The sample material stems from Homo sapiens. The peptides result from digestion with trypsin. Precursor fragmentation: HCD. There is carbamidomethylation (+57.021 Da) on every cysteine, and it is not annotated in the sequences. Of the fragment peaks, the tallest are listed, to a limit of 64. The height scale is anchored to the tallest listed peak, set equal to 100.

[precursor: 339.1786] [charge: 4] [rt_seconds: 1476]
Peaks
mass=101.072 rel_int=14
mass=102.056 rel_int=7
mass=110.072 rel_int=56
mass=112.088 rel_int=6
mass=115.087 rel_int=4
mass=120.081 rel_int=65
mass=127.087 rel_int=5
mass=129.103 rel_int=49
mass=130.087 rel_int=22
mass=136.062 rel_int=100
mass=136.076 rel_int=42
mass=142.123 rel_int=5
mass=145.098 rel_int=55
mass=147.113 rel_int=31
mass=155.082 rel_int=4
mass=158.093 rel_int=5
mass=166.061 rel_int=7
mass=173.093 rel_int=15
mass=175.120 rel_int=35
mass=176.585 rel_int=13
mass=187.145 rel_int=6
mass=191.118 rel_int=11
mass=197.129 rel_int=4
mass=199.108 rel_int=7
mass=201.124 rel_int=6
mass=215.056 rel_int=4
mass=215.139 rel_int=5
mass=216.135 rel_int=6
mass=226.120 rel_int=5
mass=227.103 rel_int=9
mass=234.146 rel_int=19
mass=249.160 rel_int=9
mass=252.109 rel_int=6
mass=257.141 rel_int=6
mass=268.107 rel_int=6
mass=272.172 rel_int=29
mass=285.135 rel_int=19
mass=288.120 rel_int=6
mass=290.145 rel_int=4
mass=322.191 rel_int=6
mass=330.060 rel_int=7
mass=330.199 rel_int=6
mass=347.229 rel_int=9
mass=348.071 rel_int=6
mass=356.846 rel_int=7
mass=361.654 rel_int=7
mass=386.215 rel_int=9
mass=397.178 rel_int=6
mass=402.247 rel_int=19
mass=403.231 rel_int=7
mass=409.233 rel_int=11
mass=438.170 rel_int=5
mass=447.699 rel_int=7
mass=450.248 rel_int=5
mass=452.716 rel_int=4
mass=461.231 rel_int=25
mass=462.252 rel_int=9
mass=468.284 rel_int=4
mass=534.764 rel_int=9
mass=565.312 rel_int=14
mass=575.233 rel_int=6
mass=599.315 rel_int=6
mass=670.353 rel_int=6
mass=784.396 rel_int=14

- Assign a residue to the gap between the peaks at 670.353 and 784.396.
  A gap of 114.043 fits asparagine (N), residue mass 114.043.

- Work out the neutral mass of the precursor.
  Neutral mass = 4 × (m/z − 1.00728) = 1352.685 Da.

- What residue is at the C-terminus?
  It is lysine (K).

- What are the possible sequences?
  ITAFHNAHDLSK
Reliability: high, 99%

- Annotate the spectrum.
  120.081 [immonium F] | 110.072 [immonium H] | 129.103 [y1-H2O] | 147.113 [y1] | 461.231 [y8(2+)] | 130.087 [y1-NH3] | 234.146 [y2] | 784.396 [y7] | 462.252 [y4] | 347.229 [y3] | 534.764 [y9(2+)] | 356.846 [y9(3+)] | 216.135 [y2-H2O] | 670.353 [y6] | 599.315 [y5] | 330.199 [y3-NH3] | 187.145 [a2] | 438.170 [int NAHD] | 215.139 [b2] | 197.129 [b2-H2O] | 452.716 [y8-NH3(2+)]

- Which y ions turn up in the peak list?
  y1, y2, y3, y4, y5, y6, y7, y8 and y9.

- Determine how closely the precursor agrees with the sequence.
  We calculate m/z 339.1782, so the error is +1.2 ppm.

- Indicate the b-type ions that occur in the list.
  b2.